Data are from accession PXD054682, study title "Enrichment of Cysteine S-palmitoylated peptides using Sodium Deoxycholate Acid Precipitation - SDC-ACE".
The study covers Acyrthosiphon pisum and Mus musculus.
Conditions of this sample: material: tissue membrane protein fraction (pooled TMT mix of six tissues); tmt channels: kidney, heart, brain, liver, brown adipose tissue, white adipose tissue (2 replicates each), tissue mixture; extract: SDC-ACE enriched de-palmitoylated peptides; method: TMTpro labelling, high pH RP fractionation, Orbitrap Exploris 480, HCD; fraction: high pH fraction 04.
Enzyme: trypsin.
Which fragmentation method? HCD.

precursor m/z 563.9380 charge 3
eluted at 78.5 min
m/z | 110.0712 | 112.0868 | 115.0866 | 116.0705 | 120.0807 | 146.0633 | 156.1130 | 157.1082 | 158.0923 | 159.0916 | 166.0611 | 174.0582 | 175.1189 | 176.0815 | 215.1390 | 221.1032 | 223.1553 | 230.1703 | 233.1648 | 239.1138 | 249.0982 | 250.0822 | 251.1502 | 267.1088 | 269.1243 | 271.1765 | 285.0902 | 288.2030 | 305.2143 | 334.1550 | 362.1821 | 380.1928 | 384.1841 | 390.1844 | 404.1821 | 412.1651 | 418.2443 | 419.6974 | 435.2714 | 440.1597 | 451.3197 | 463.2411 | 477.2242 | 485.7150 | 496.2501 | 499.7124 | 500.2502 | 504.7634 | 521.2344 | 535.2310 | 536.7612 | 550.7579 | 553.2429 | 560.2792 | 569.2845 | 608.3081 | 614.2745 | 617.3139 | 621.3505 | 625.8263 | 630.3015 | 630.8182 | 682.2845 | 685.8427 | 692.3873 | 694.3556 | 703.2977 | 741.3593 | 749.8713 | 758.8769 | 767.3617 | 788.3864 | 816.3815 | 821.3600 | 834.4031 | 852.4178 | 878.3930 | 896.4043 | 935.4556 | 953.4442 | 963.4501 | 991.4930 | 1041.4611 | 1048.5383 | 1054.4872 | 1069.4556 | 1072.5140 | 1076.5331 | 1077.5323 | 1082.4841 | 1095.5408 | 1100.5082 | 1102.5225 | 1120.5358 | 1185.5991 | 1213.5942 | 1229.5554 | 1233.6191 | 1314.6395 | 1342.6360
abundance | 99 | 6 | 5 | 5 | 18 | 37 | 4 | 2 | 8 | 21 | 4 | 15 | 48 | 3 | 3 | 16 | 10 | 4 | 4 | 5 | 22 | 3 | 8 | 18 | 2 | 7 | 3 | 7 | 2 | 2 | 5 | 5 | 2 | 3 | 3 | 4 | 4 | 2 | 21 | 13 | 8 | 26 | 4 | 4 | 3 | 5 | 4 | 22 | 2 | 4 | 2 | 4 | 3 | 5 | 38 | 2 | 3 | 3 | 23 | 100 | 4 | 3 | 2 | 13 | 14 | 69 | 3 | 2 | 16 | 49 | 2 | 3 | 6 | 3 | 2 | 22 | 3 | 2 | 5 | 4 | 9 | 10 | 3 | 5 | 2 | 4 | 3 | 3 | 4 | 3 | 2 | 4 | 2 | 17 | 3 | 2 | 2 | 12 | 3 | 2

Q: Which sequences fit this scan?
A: [+42.0106]-MEHLERC[+57.0215]AWFLR (99%)

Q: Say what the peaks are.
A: 625.8263 = y_9++, 110.0712 = imm(H), 694.3556 = y_10++, 758.8769 = y_11++, 175.1189 = y_1, 569.2845 = y_8++, 146.0633 = a_1, 463.2411 = y_10+++, 621.3505 = y_4, 852.4178 = y_6, 249.0982 = internal-EH-H2O, 504.7634 = y_7++, 435.2714 = y_3, 159.0916 = imm(W), 120.0807 = imm(F), 267.1088 = internal-EH, 1120.5358 = y_8-NH3, 749.8713 = y_11-H2O++, 174.0582 = b_1, 692.3873 = y_5, 440.1597 = b_3, 685.8427 = y_10-NH3++, 1233.6191 = y_9-NH3, 223.1553 = internal-HL-CO, 991.4930 = y_7-NH3, 158.0923 = y_1-NH3, 251.1502 = internal-HL, 288.2030 = y_2, 271.1765 = y_2-NH3, 112.0868 = imm(R-NH3), 560.2792 = y_8-H2O++, 499.7124 = b_7++, 362.1821 = internal-EHL-H2O, 380.1928 = internal-EHL, 239.1138 = internal-EH-CO, 535.2310 = b_8++, 418.2443 = y_3-NH3, 1069.4556 = b_8, 412.1651 = a_3, 496.2501 = y_7-NH3++, 617.3139 = y_9-NH3++, 1041.4611 = a_8, 553.2429 = b_4, 821.3600 = b_6-NH3, 285.0902 = b_2-H2O, 419.6974 = b_6++, 157.1082 = y_1-H2O, 682.2845 = b_5, 334.1550 = internal-WF